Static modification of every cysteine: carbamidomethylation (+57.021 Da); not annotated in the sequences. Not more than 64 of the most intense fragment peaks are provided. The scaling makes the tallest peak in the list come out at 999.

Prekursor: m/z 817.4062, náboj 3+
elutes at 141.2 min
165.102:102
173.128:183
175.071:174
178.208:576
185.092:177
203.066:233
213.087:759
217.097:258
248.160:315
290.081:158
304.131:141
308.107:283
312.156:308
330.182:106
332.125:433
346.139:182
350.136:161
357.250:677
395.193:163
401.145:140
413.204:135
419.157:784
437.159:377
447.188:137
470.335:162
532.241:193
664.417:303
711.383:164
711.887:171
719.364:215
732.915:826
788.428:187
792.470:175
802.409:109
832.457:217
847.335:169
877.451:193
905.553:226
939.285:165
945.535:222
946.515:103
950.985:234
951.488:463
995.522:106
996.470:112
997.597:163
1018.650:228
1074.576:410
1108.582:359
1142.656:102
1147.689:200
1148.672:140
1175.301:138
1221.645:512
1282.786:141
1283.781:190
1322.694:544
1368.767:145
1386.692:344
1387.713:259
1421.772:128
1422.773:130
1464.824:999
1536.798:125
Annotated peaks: 357.250 [y_3] | 470.335 [y_4] | 664.417 [y_6] | 792.470 [y_7] | 905.553 [y_8] | 1018.650 [y_9] | 1147.689 [y_10] | 1464.824 [y_13] | 732.915 [y_13 2+] | 877.451 [y_15 2+] | 950.985 [y_16 2+] | 203.066 [b_2] | 350.136 [b_3] | 788.428 [y_14-H2O 2+] | 332.125 [b_3-H2O] | 419.157 [b_4-H2O] | 532.241 [b_5-H2O] | 175.071 [a_2] | 447.188 [int(EPGY)] | 951.488 [y_16 2+ M+1]
First choice: DSFSIFCEPGYELLQGHLPLK
Probability: 99%
Modifications: only the fixed ones
Monoisotopic mass: 2449.1988 Da
Error: -0.8 ppm
Precursor neutral mass: 2449.197 Da

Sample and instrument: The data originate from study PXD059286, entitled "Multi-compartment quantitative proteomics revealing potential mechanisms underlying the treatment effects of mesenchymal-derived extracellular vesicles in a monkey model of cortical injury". The material is from Macaca mulatta. Protein digestion was performed with trypsin. The mass spectrometer used was Orbitrap Fusion Lumos, with HCD as the fragmentation method.